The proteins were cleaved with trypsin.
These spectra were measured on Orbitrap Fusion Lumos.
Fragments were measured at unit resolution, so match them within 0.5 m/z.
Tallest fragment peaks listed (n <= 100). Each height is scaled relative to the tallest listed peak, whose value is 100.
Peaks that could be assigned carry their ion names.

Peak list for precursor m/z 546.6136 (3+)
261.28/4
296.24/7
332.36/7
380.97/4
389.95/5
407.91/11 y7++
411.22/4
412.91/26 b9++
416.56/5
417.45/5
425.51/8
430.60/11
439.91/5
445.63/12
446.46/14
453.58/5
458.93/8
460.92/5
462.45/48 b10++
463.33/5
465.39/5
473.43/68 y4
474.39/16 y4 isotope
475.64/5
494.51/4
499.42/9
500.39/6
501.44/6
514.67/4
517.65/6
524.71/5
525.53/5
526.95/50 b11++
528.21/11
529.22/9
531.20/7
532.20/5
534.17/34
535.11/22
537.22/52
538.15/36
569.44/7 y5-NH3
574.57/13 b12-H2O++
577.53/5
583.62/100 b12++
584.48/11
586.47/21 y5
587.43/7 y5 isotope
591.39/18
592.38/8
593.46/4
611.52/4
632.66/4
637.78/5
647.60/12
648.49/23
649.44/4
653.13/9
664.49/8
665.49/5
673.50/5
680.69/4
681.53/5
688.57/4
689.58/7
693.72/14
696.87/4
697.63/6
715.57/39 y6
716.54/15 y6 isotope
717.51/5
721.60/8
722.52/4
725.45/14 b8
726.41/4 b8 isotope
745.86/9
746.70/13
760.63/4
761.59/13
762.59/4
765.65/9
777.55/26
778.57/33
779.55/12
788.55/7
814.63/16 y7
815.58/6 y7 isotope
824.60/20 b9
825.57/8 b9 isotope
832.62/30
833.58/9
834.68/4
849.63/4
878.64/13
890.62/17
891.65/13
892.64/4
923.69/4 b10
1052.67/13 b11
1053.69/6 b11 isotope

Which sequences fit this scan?
HSGVSAADVVEIPNSR
Assignment confidence: confident, 99%

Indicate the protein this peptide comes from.
Uncharacterized protein (SELMODRAFT_146445, D8REI2), residues 43 to 58.